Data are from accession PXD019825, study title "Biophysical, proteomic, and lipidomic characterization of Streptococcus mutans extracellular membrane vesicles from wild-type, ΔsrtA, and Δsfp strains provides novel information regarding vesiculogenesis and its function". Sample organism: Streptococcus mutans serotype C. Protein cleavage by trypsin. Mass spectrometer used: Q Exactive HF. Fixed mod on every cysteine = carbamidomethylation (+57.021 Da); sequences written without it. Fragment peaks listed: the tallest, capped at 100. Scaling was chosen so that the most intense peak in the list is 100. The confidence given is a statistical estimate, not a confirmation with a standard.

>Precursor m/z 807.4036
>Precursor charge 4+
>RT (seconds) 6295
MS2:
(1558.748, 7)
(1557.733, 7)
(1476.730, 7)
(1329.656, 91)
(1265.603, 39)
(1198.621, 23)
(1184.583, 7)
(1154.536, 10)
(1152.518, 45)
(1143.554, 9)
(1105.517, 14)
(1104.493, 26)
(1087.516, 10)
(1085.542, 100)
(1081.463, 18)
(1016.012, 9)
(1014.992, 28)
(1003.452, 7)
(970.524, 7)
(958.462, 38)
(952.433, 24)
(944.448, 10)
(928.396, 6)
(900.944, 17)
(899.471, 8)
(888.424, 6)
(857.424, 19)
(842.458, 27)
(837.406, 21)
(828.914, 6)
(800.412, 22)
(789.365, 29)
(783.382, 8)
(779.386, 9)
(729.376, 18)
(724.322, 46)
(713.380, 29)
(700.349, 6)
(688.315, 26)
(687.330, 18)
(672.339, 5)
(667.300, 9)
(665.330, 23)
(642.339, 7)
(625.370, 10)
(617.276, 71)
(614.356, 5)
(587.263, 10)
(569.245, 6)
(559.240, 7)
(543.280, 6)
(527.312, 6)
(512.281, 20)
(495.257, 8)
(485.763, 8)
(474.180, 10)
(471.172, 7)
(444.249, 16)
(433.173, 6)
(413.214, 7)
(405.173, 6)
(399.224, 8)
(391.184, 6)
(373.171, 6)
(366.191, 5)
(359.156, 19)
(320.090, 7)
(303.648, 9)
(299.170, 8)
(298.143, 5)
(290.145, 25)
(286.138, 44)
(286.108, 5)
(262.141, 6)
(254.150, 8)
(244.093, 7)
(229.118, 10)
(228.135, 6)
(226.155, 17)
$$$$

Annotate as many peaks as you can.
y2 +DK at 262.141; y3 +E at 391.184; y5 +PE at 617.276; y6 +A at 688.315; y7 +T at 789.365; y8 +V at 888.424; y9 +D at 1003.452; y10 +T at 1104.493; y12 +PK at 1329.656; y12^2+ at 665.330; y14^2+ +DI at 779.386; y15^2+ +V at 828.914; y16^2+ +G at 857.424; y17^2+ +S at 900.944; y18^2+ +D at 958.462; y19^2+ +L at 1014.992; b3 +ADV at 286.138; b4 +L at 399.224; b5 +K at 527.312; b6 +S at 614.356; b7 +D at 729.376; b8 +I at 842.458; b9 +Q at 970.524; b9^2+ at 485.763; b10 +D at 1085.542; b10^2+ at 543.280; b11 +L at 1198.621; y3-H2O at 373.171; y22-NH3^2+ at 1184.583; b6-NH3^2+ at 299.170; b8-NH3^2+ at 413.214; int(PK) at 226.155; int(DI) at 229.118; int(QD) at 244.093; int(DSGV) at 359.156; int(PEED) at 471.172

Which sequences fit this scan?
- ADVLKSDIQDLLDSGVDIPKTDVTAPEEDK	probable

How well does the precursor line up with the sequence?
Theory gives m/z 807.4108; the error is then -8.9 ppm.